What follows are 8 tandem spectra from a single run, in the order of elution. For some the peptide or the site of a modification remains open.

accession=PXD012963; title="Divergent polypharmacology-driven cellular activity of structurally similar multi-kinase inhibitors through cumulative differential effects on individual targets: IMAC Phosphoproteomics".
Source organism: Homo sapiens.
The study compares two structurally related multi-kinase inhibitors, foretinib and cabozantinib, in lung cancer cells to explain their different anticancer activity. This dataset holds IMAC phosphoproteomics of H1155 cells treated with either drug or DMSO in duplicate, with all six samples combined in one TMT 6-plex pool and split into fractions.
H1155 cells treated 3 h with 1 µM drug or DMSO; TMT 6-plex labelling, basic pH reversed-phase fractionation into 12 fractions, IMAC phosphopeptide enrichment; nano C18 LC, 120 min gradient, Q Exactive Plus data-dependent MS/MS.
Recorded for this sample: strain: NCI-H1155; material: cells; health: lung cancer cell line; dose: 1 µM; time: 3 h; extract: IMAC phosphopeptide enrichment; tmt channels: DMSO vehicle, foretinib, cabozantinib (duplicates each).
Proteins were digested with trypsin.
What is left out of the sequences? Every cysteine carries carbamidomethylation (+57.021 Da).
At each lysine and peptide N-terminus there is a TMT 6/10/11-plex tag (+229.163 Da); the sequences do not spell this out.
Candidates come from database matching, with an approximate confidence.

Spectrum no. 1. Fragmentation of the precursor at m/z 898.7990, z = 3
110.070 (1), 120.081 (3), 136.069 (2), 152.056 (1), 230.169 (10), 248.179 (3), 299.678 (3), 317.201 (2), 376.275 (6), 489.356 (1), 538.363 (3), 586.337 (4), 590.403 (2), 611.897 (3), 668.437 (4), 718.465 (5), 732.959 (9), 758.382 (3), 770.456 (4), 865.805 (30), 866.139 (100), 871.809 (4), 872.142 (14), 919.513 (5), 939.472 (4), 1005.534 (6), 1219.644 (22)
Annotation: 376.275 y1 | 489.356 y2 | 590.403 y3 | 718.465 y5 | 538.363 y6++ | 611.897 y7++ | 668.437 y8++ | 732.959 y9++ | 919.513 y12++ | 1005.534 y14++ | 317.201 b1 | 586.337 b4-H3PO4 | 758.382 b6-H3PO4 | 939.472 b13-H3PO4++ | 865.805 p-H3PO4+++ | 120.081 immonium F | 230.169 cleaved tag | 866.139 p-H3PO4+++ isotope
Sequence: SSLS[Phospho]GDEEDELFKGATLK picked at isotope +1, 0.55 / SS[Phospho]LSGDEEDELFKGATLK picked at isotope +1, 0.40
The doubt is over which residue is modified.

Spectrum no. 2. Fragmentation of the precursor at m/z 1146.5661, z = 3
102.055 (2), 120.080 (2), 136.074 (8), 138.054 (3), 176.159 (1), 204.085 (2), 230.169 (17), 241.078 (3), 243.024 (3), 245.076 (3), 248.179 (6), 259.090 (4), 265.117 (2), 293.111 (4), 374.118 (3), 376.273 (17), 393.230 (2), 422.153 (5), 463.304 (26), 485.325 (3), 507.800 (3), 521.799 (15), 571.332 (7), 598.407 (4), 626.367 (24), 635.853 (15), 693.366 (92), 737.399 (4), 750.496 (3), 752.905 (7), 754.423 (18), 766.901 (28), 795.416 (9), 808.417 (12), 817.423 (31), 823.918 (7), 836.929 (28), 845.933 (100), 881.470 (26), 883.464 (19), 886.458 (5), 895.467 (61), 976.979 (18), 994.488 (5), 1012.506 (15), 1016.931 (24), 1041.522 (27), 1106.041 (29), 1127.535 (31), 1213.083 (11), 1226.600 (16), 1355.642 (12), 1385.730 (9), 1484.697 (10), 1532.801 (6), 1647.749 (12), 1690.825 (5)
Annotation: 376.273 y1 | 463.304 y2 | 626.367 y3 | 754.423 y4 | 883.464 y5 | 1012.506 y6 | 1127.535 y7 | 1226.600 y8 | 1355.642 y9 | 1484.697 y10 | 1647.749 y11 | 393.230 b1 | 521.799 b4++ | 571.332 b5++ | 635.853 b6++ | 1385.730 b7 | 693.366 b7++ | 1532.801 b8 | 766.901 b8++ | 817.423 b9++ | 845.933 b10++ | 895.467 b11++ | 1041.522 b13++ | 1106.041 b14++ | 1213.083 b16++ | 737.399 y4-NH3 | 994.488 y6-H2O | 808.417 b9-H2O++ | 836.929 b10-H2O++ | 886.458 b11-H2O++ | 241.078 int EE-H2O | 245.076 int ED | 259.090 int EE | 265.117 int YE-CO | 293.111 int YE | 374.118 int DEE | 422.153 int YEE | 102.055 immonium E | 120.080 immonium F | 136.074 immonium Y | 230.169 cleaved tag
Sequence: YKYEVEDFTGVYEEVDEEQYSK picked at isotope +1, 0.99
Share of listed intensity explained: 85%

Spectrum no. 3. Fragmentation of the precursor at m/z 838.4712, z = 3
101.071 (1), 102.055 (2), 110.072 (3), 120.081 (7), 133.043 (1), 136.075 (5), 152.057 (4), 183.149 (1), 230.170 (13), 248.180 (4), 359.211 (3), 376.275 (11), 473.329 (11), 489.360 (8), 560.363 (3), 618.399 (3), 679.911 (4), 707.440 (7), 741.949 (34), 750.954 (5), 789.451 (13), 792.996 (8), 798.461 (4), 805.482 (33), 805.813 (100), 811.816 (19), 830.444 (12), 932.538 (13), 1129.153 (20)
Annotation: 376.275 y1 | 473.329 y2 | 560.363 y3 | 932.538 y7 | 359.211 b1 | 830.444 b6 | 707.440 b9++ | 679.911 y9-H3PO4++ | 792.996 y11-H3PO4++ | 741.949 b10-H3PO4++ | 805.482 p-H3PO4+++ | 102.055 immonium E | 120.081 immonium F | 230.170 cleaved tag | 805.813 p-H3PO4+++ isotope
Sequence: EGSVLDILKS[Phospho]PGFASPK picked at isotope +1, 0.98
Share of listed intensity explained: 74%

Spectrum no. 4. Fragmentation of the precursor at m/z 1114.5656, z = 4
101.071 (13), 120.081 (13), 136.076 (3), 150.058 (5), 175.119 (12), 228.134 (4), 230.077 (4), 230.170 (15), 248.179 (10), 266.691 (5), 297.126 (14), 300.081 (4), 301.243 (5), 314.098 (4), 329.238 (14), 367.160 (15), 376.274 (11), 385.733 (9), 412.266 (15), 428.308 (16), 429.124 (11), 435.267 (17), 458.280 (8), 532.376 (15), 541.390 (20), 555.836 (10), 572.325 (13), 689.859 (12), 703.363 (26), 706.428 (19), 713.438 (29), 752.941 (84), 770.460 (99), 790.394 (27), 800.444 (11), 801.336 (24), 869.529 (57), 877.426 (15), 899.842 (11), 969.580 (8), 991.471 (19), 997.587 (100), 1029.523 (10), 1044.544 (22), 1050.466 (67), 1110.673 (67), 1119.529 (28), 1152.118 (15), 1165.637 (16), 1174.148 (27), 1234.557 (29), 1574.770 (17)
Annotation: 376.274 y1 | 532.376 y2 | 266.691 y2++ | 752.941 y11++ | 329.238 b1 | 428.308 b2 | 541.390 b3 | 713.438 b5 | 770.460 b6 | 869.529 b7 | 997.587 b8 | 1110.673 b9 | 301.243 a1 | 228.134 int VQ | 230.077 int GDG | 367.160 int PPGD | 101.071 immonium Q | 120.081 immonium F | 136.076 immonium Y | 230.170 cleaved tag
Sequence: VVLGDGVQLPPGDYSTT[Phospho]PGGTLFSTT[Phospho]PGGTRIIYDRK picked at isotope +1, 0.10 / VVLGDGVQLPPGDYS[Phospho]TTPGGTLFSTT[Phospho]PGGTRIIYDRK picked at isotope +1, 0.10 / VVLGDGVQLPPGDYS[Phospho]TT[Phospho]PGGTLFSTTPGGTRIIYDRK picked at isotope +1, 0.10 / VVLGDGVQLPPGDYSTTPGGTLFS[Phospho]TT[Phospho]PGGTRIIYDRK picked at isotope +1, 0.05
The doubt is over which residue is modified.

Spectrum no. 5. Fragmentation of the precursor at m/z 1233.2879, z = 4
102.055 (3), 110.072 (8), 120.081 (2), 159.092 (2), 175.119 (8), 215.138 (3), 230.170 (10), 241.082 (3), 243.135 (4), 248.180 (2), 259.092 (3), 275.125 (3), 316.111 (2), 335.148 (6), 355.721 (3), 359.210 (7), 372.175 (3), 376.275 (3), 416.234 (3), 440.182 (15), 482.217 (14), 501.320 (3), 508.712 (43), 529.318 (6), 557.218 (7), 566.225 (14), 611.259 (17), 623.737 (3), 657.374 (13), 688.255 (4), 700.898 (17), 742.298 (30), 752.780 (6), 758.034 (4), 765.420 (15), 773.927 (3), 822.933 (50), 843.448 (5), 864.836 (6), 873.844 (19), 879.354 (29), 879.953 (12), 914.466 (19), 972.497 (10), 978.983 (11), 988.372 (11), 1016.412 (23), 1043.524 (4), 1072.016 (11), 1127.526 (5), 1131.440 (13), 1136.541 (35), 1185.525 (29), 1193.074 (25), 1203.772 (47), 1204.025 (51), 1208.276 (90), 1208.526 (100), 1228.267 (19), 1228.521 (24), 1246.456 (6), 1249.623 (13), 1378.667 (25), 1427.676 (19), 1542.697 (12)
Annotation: 175.119 y1 | 335.148 y2 | 482.217 y3 | 611.259 y4 | 742.298 y5 | 879.354 y6 | 440.182 y6++ | 1016.412 y7 | 508.712 y7++ | 1131.440 y8 | 566.225 y8++ | 1246.456 y9 | 623.737 y9++ | 688.255 y10++ | 752.780 y11++ | 873.844 y13++ | 988.372 y16++ | 359.210 b1 | 416.234 b2 | 529.318 b3 | 657.374 b4 | 843.448 b5 | 972.497 b6 | 1043.524 b7 | 700.898 b8++ | 765.420 b9++ | 822.933 b10++ | 879.953 b11++ | 1185.525 b16++ | 557.218 y8-H2O++ | 864.836 y13-H2O++ | 914.466 b12-H3PO4++ | 978.983 b13-H3PO4++ | 1072.016 b15-H3PO4++ | 1136.541 b16-H3PO4++ | 1193.074 b17-H3PO4++ | 1249.623 b18-H3PO4++ | 1378.667 b20-H3PO4++ | 501.320 a3 | 1208.276 p-H3PO4++++ | 1228.521 p-NH3++++ | 215.138 int EI-CO | 241.082 int EE-H2O | 243.135 int EI | 259.092 int EE | 275.125 int HH | 316.111 int EGE | 372.175 int EEI | 102.055 immonium E | 110.072 immonium H | 120.081 immonium F | 159.092 immonium W | 230.170 cleaved tag | 1208.526 p-H3PO4++++ isotope
Sequence: EGIQWEAKEDNS[Phospho]EGEEILEEVGGDLEEEDDHHMEFCR picked at isotope +2, 0.99
Share of listed intensity explained: 83%

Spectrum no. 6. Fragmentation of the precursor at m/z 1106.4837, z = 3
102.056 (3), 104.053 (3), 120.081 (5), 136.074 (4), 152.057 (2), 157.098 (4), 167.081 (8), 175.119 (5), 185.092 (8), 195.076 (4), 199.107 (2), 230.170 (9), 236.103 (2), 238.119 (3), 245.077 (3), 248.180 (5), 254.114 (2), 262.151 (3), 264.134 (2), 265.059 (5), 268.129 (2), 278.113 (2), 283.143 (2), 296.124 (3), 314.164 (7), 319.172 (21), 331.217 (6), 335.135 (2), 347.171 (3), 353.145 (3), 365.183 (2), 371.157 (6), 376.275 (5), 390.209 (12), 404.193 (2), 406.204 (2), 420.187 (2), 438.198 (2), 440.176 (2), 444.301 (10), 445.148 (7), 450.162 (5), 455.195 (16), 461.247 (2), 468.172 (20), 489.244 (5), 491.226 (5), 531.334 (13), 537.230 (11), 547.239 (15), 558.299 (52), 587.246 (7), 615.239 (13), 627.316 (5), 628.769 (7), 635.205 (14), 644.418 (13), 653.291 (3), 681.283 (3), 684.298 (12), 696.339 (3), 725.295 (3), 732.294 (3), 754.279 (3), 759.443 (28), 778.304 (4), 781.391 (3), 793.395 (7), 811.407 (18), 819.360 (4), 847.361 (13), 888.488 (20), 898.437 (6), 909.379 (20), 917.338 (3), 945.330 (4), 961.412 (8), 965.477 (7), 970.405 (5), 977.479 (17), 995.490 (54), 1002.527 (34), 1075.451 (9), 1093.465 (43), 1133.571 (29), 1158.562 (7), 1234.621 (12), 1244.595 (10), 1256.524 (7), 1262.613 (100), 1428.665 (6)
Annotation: 175.119 y1 | 262.151 y2 | 319.172 y3 | 390.209 y4 | 461.247 y5 | 558.299 y6 | 725.295 y7 | 909.379 y9 | 455.195 y9++ | 1093.465 y11 | 547.239 y11++ | 1256.524 y12 | 628.769 y12++ | 331.217 b1 | 444.301 b2 | 531.334 b3 | 644.418 b4 | 759.443 b5 | 888.488 b6 | 1002.527 b7 | 1133.571 b8 | 1262.613 b9 | 627.316 y7-H3PO4 | 314.164 y7-H3PO4++ | 811.407 y9-H3PO4 | 406.204 y9-H3PO4++ | 898.437 y10-H3PO4 | 995.490 y11-H3PO4 | 1075.451 y11-H2O | 1158.562 y12-H3PO4 | 1244.595 b9-H2O | 1234.621 a9 | 157.098 int PS-CO | 167.081 int PS-H2O | 185.092 int PS | 245.077 int DE | 265.059 int PS[Phospho] | 102.056 immonium E | 104.053 immonium M | 120.081 immonium F | 136.074 immonium Y | 230.170 cleaved tag
Sequence: TISIDENMEPS[Phospho]P[Oxidation]TGDFYPSPSS[Phospho]PAAGSR picked at isotope +2, 0.65 / TISIDENMEP[Oxidation]S[Phospho]PTGDFYPSPSS[Phospho]PAAGSR picked at isotope +2, 0.30
The doubt is over which residue is modified.

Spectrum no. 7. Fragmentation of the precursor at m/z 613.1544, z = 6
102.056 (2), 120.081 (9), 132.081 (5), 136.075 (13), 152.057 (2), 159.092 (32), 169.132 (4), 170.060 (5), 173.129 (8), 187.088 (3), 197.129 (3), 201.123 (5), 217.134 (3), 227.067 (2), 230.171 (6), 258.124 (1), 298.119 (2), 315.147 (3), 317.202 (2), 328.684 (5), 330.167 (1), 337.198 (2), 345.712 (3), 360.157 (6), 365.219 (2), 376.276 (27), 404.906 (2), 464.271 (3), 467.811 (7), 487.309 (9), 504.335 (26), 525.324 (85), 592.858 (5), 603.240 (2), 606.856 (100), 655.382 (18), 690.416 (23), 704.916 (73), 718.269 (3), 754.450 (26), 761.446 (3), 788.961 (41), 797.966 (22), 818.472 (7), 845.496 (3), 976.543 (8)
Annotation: 376.276 y1 | 504.335 y2 | 690.416 y3 | 345.712 y3++ | 761.446 y4 | 818.472 y5 | 317.202 b1 | 464.271 b2 | 467.811 b4++ | 525.324 b5++ | 606.856 b6++ | 655.382 b7++ | 704.916 b8++ | 754.450 b9++ | 797.966 b10++ | 976.543 b13++ | 487.309 y2-NH3 | 337.198 y3-NH3++ | 788.961 b10-H2O++ | 845.496 b11-H2O++ | 169.132 int PV-CO | 173.129 int SI-CO | 197.129 int PV | 201.123 int SI | 258.124 int AW | 315.147 int WQ | 330.167 int SIE | 360.157 int DPF | 603.240 int PFDQD | 718.269 int PFDQDD | 102.056 immonium E | 120.081 immonium F | 136.075 immonium Y | 159.092 immonium W | 230.171 cleaved tag
Sequence: SFIKDYPVVSIEDPFDQDDWGAWQK picked at isotope +1, 0.95
Share of listed intensity explained: 94%

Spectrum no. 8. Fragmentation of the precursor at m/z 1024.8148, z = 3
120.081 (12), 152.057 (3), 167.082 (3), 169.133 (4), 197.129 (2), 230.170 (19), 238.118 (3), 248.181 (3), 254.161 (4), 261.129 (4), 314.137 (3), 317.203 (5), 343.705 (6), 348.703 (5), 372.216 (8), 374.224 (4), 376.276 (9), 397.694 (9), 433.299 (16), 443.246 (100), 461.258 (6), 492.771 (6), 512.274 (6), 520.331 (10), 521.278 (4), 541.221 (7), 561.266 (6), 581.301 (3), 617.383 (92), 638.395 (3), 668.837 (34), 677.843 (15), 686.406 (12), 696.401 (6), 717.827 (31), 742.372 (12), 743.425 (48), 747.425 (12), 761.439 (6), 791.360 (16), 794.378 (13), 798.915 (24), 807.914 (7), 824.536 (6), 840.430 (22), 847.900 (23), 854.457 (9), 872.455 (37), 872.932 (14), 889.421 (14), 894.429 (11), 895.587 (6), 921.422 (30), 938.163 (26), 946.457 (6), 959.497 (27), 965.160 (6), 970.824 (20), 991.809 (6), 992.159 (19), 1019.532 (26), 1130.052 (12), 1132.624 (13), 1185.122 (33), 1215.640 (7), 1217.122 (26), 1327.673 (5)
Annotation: 376.276 y1 | 433.299 y2 | 520.331 y3 | 617.383 y4 | 317.203 b1 | 374.224 b2 | 541.221 b3 | 794.378 b5 | 397.694 b5++ | 561.266 b8++ | 717.827 b11++ | 791.360 b12++ | 847.900 b13++ | 921.422 b14++ | 686.406 y5-H3PO4 | 343.705 y5-H3PO4++ | 743.425 y6-H3PO4 | 372.216 y6-H3PO4++ | 1019.532 y8-H3PO4 | 1132.624 y9-H3PO4 | 1217.122 y20-H3PO4++ | 443.246 b3-H3PO4 | 696.401 b5-H3PO4 | 348.703 b5-H3PO4++ | 512.274 b8-H3PO4++ | 668.837 b11-H3PO4++ | 742.372 b12-H3PO4++ | 798.915 b13-H3PO4++ | 254.161 int PR | 261.129 int LM[Oxidation] | 314.137 int PTD | 521.278 int FLM[Oxidation]L | 581.301 int PRPTE | 120.081 immonium F | 230.170 cleaved tag
Sequence: SGS[Phospho]PRPTEPTDFLM[Oxidation]LFEGS[Phospho]PSGK picked at isotope +1, 0.99
Share of listed intensity explained: 64%